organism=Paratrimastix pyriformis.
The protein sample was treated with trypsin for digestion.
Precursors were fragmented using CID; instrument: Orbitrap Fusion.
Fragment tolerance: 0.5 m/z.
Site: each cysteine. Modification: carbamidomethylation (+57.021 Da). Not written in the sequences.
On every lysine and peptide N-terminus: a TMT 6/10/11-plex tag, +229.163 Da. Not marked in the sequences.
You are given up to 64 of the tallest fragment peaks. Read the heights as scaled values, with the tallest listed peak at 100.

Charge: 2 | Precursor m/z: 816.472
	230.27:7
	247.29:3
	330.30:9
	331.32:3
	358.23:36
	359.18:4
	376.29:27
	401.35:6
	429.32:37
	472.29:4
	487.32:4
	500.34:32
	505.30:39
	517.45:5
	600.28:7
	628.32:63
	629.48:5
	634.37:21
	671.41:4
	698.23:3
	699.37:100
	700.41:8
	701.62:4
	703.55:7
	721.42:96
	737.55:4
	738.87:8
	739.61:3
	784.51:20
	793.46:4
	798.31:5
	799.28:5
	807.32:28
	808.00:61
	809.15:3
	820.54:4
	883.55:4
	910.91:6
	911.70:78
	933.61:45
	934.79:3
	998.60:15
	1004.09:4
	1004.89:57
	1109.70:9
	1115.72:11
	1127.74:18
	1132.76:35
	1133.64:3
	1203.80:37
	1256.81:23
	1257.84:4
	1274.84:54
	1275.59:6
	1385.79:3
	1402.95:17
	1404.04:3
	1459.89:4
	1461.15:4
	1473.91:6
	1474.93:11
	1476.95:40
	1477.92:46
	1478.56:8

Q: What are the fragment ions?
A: 699.37 is b_5, 721.42 is y_4, 911.70 is b_7, 628.32 is b_4, 1004.89 is y_7, 1274.84 is y_10, 933.61 is y_6, 505.30 is y_2, 429.32 is b_2, 1203.80 is y_9, 358.23 is b_1, 1132.76 is y_8, 500.34 is b_3, 807.32 is precursor-H2O^2, 376.29 is y_1, 1256.81 is b_10, 634.37 is y_3, 784.51 is a_6, 1127.74 is b_9, 998.60 is b_8, 1115.72 is y_8-NH3, 330.30 is a_1, 1109.70 is b_9-H2O, 700.41 is b_5 M+1, 703.55 is y_4-H2O, 600.28 is a_4, 401.35 is a_2, 629.48 is b_4 M+1, 472.29 is a_3, 359.18 is b_1 M+1, 671.41 is a_5, 487.32 is y_2-H2O, 820.54 is y_5, 883.55 is a_7, 1133.64 is y_8 M+1, 934.79 is y_6 M+1

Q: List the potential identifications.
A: QAAQALVSEEK [high]

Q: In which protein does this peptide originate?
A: Eukaryotic translation initiation factor 3 subunit E (PAPYR_4895, A0ABQ8UM88), residues 184 to 194.

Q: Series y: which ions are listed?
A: y1, y2, y3, y4, y5, y6, y7, y8, y9 and y10.

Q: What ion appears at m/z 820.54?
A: Ion: y_5. m/z: 820.54. Corresponds to the last 5 residues (VSEEK), charge 1+.

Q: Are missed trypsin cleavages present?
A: None.